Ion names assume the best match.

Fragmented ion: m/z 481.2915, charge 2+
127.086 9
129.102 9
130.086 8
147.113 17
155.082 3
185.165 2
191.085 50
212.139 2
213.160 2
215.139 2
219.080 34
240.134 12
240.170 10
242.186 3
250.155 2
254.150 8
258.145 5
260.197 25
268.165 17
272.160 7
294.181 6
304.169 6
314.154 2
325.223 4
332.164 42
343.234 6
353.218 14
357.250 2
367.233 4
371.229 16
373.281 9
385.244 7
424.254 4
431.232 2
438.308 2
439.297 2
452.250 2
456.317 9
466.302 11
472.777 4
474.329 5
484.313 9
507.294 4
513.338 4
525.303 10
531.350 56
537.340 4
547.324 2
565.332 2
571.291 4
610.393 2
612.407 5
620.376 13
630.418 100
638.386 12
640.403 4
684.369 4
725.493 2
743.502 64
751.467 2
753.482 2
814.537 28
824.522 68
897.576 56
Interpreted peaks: 147.113: y1+, 260.197: y2+, 373.281: y3+, 474.329: y4+, 531.350: y5+, 630.418: y6+, 743.502: y7+, 814.537: y8+, 219.080: b2+, 332.164: b3+, 431.232: b4+, 129.102: y1-H2O+, 130.086: y1-NH3+, 242.186: y2-H2O+, 456.317: y4-H2O+, 513.338: y5-H2O+, 612.407: y6-H2O+, 725.493: y7-H2O+, 155.082: b2-CH4SO+, 268.165: b3-CH4SO+, 314.154: b3-H2O+, 367.233: b4-CH4SO+, 424.254: b5-CH4SO+, 525.303: b6-CH4SO+, 571.291: b6-H2O+, 638.386: b7-CH4SO+, 684.369: b7-H2O+, 751.467: b8-CH4SO+, 191.085: a2+, 304.169: a3+, 472.777: precursor-NH3++, 185.165: internal IV-CO, 213.160: internal IV, 215.139: internal TI, 240.134: internal VGT-H2O, 254.150: internal GTI-H2O, 258.145: internal VGT, 272.160: internal GTI, 371.229: internal IVGT, 385.244: internal GTII
Best candidate: M(+15.99)AIVGTIIK
Conf.: 99%
Monoisotopic mass: 960.5678 Da
Precursor error: +0.7 ppm
Share of listed intensity explained: 72%
Backbone bonds with an ion: 8 of 8
Observed mass: 960.568 Da

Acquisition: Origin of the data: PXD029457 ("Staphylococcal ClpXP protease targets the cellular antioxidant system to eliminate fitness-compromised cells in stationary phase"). The material is from Staphylococcus aureus. Digestion: trypsin. Note that the instrument was Orbitrap Fusion Lumos.